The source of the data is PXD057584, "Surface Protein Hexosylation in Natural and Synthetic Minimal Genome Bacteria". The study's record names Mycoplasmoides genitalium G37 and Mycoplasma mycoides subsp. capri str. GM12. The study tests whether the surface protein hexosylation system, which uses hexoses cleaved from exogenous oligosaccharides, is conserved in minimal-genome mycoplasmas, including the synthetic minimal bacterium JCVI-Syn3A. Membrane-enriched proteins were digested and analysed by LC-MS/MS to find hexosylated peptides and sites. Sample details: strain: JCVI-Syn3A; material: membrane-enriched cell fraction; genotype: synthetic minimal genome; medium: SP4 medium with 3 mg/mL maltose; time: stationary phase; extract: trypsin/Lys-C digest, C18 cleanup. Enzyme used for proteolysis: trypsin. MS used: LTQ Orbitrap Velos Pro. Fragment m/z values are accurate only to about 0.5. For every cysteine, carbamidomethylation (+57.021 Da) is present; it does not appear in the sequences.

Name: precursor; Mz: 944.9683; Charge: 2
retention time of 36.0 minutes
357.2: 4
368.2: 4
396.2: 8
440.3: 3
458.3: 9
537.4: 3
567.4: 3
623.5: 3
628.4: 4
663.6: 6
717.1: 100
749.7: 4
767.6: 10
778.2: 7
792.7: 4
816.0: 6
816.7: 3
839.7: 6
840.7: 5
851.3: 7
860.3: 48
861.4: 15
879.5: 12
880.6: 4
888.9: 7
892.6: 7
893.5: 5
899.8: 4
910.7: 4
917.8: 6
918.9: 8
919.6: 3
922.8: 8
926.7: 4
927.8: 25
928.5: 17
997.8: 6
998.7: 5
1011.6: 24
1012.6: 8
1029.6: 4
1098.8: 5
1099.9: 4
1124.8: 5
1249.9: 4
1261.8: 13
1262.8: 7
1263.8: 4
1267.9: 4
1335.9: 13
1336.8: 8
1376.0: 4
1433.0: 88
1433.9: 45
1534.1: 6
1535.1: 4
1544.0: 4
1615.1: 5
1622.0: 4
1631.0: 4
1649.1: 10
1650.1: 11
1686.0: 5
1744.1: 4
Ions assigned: none made
Top candidate: no reliable match
Neutral mass: 1887.922 Da